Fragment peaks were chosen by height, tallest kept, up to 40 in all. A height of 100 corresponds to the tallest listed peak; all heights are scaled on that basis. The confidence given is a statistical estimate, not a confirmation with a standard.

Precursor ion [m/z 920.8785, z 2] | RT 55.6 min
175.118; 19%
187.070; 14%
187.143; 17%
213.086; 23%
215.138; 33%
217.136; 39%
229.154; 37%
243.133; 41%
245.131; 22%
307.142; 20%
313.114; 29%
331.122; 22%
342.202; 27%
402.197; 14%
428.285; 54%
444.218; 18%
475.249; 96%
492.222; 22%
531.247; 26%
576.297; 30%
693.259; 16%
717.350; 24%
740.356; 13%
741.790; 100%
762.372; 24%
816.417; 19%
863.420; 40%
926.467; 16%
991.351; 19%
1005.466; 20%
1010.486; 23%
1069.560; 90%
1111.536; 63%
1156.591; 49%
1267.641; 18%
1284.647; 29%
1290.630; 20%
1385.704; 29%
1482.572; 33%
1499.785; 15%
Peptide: MLNPPNFC[Carbamidomethyl]EMDGQC[Carbamidomethyl]K
Estimated probability: 80%
Fragment assignments: 741.790 is y12^2, 217.136 is a2, 1482.572 is y12, 245.131 is b2, 492.222 is y4, 307.142 is y2, 693.259 is y11^2

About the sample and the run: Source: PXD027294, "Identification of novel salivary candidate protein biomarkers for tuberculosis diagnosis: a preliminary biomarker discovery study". Sample origin: Homo sapiens. Conditions of this sample: material: saliva. Cleavage enzyme: trypsin. Spectra were recorded on Q Exactive using HCD fragmentation.